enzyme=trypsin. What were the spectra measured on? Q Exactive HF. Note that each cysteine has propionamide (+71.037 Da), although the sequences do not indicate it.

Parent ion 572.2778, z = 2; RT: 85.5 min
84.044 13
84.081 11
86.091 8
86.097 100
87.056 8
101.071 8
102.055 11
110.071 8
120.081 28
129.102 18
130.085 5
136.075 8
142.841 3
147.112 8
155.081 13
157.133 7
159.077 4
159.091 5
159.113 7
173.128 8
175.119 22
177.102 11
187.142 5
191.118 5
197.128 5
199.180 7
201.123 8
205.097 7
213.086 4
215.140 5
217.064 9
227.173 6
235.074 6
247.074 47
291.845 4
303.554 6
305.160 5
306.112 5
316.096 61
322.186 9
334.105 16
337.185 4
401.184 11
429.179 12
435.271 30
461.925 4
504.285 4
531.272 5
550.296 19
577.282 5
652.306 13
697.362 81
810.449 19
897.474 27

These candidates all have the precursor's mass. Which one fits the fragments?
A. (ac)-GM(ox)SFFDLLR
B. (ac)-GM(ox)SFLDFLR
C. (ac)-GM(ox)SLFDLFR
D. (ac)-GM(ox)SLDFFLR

(C)
The matched b and y ions number 5 for A, 7 for B, 9 for C and 7 for D.

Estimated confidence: confident, 99%
What each peak is:
86.097  imm L/I
120.081  imm F
173.128  internal-SL-CO
175.119  y1
201.123  internal-SL
217.064  internal-M(ox)S-H2O
235.074  internal-M(ox)S
247.074  b2
305.160  y2-NH3
306.112  a3
316.096  b3-H2O
322.186  y2
334.105  b3
429.179  b4-H2O
435.271  y3
550.296  y4
697.362  y5
810.449  y6
897.474  y7